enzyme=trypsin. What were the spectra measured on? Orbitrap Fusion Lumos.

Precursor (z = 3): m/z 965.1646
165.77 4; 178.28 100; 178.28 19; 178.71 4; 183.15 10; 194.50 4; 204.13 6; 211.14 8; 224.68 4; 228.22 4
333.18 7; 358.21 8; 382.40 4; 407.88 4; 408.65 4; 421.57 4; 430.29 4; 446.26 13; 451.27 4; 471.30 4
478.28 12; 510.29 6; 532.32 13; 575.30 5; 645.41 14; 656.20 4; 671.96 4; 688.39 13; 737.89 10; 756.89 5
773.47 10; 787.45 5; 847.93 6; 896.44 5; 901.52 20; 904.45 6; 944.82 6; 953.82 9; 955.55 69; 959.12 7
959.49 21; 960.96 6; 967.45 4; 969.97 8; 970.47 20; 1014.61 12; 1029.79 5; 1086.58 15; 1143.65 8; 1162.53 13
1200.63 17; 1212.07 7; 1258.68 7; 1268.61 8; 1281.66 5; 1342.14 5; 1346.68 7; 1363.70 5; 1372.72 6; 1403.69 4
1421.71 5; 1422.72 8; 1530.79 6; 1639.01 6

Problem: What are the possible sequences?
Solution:
- RIYVLQQLEDGGTGYNMPAVLELEGK	high

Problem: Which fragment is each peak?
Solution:
  204.13 y2
  333.18 y3
  446.26 y4
  575.30 y5
  688.39 y6
  787.45 y7
  955.55 y9
  478.28 y9^2+
  1086.58 y10
  1200.63 y11
  1363.70 y12
  532.32 b4
  645.41 b5
  773.47 b6
  901.52 b7
  451.27 b7^2+
  1014.61 b8
  1143.65 b9
  1258.68 b10
  1372.72 b12
  1530.79 b14
  904.45 b16^2+
  969.97 b17^2+
  1403.69 y13-17
  756.89 b14-18^2+
  960.96 b17-18^2+
  959.49 prec-17^3+
  510.29 internal PAVLE

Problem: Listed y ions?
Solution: y2, y3, y4, y5, y6, y7, y9, y10, y11 and y12.

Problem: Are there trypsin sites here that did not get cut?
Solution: Missed sites: 1, after R1.